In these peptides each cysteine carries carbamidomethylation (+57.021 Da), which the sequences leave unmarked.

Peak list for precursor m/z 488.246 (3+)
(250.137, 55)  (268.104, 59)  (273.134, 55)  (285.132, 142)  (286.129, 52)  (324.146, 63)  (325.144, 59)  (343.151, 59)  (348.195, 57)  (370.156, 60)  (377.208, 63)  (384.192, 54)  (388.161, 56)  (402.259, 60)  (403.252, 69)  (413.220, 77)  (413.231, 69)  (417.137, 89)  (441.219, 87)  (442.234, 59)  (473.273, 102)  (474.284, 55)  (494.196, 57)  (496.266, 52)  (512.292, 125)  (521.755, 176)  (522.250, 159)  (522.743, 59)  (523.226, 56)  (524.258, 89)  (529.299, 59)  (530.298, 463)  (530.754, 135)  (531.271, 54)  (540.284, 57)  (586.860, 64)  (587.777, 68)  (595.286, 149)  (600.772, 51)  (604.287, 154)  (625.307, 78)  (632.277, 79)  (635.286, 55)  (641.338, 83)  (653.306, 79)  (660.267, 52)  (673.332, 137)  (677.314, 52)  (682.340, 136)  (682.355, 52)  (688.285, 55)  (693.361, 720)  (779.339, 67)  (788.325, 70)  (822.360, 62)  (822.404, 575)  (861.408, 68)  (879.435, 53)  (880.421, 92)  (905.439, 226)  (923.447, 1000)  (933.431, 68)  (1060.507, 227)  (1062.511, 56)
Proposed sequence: VGVFHTEYGALNR (prob. 99%)
PTMs: none | Molecular formula: C66H99N19O19 | Backbone bonds with an ion: 8 of 12 | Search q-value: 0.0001 | Precursor neutral mass: 1461.716 Da | Peptide ends: one end was not made by the enzyme
What each peak is: y4+ 473.27 | y5+ 530.30 | y6+ 693.36 | y7+ 822.40 | y8+ 923.45 | y9+ 1060.51 | y9++ 530.75 | y10++ 604.29 | y12++ 682.34 | b5+ 540.28 | b6+ 641.34 | b8+ 933.43 | y8-H2O+ 905.44 | y9-H2O++ 521.76 | y10-H2O++ 595.29 | y12-H2O++ 673.33 | b10-H2O++ 522.25 | a5+ 512.29 | int FH 285.13 | int GVFH 441.22

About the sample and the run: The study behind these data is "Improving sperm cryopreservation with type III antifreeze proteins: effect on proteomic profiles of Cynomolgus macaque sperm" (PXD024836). The protease here was trypsin. The measurements were made on timsTOF Pro.